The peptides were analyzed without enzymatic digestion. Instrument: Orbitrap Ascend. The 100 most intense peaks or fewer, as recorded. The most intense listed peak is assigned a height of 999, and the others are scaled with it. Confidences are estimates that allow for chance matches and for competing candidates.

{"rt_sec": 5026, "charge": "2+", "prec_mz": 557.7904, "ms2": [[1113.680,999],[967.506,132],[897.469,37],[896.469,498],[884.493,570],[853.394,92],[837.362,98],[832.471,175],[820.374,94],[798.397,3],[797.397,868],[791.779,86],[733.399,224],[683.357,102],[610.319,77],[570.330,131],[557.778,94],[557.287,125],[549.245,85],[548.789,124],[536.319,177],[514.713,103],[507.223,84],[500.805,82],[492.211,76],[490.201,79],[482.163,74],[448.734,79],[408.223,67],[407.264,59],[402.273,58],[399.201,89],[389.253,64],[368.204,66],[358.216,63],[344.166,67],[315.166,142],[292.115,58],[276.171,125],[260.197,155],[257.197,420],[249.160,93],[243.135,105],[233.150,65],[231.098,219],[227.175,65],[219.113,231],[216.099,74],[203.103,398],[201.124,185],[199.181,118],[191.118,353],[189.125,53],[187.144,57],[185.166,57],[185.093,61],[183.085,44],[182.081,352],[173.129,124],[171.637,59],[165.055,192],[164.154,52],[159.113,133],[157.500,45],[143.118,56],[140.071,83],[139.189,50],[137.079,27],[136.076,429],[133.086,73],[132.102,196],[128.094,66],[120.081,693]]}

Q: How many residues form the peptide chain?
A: Residue count: 9.

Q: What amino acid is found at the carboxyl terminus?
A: L/I, that is, leucine or isoleucine.

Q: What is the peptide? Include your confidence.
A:
1. FAVNM[+15.9949]FRTL [firm]

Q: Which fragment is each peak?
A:
ion	m/z
Imm-F	120.08
y1	132.10
a2	191.12
b2	219.11
y2	233.15
y3	389.25
y6++	399.20
y7++	448.73
y4	536.32
p-H2O++	548.79
y5	683.36
y6-CH4SO	733.40
y6	797.40
y6 isotope	798.40
y7-CH4SO	832.47
y7	896.47
y7 isotope	897.47
y8	967.51